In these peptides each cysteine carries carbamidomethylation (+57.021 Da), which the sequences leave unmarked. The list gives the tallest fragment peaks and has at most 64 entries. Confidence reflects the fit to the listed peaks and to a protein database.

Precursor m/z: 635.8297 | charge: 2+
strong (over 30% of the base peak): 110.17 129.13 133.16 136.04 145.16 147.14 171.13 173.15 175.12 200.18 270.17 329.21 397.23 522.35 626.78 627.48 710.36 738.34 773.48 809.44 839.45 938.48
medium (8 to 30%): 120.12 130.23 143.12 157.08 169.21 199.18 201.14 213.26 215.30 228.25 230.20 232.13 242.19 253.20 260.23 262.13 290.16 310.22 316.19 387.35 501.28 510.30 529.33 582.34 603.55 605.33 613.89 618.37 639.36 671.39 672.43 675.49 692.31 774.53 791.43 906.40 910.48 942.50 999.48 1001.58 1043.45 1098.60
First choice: RGDSIYFVTGR (very strong)
Molecular formula: C56H87N17O17 | Precursor mass error: -1.4 ppm | Intensity explained: 26% | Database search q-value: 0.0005 | Neutral mass: 1269.645 Da | Order not fixed by the main ion series: R1-D3, S4-I5
Labelled peaks: imm(F) 120.12, a1 129.13, imm(Y) 136.04, y1-H2O 157.08, y1 175.12, y2 232.13, y5^2 290.16, y3-NH3 316.19, b3 329.21, b5 529.33, precursor-H2O^2 626.78, b6 692.31, b7 839.45, b8 938.48, y8 942.50

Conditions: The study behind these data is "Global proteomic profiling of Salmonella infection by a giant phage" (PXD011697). Derived from Salmonella phage SPN3US. The sample: material: cells; medium: M9CA medium with glucose. The proteins were cleaved with trypsin. Run on Orbitrap Fusion Lumos. The fragment scans are low resolution (about ±0.5 m/z).